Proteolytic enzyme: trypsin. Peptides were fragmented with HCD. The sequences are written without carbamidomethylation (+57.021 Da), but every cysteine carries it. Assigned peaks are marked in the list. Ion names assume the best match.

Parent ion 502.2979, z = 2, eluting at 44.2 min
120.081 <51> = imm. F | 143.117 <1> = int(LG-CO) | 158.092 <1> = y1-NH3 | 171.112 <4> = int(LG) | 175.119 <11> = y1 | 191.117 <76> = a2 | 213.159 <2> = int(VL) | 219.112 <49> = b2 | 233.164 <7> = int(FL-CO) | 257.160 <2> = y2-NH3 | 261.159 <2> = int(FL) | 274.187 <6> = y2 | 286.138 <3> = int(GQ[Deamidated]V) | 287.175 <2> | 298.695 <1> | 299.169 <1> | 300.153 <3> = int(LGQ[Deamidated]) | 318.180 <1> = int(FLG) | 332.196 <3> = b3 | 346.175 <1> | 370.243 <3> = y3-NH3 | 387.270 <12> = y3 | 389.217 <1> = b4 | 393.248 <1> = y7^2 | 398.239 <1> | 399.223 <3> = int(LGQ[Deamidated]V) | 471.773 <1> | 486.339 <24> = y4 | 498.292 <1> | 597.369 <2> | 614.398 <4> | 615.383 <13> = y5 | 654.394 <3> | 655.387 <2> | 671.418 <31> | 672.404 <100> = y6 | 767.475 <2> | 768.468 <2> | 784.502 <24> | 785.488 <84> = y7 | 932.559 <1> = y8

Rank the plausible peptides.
{"AFLGQ[Deamidated]VLVR": 0.99}

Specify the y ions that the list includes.
y1, y2, y3, y4, y5, y6, y7 and y8.

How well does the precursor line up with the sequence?
The m/z should be 502.3004 in theory, so the error is -4.9 ppm.

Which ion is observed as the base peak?
m/z 672.404 is labelled y6, which refers to the last 6 residues (GQVLVR), charge 1+.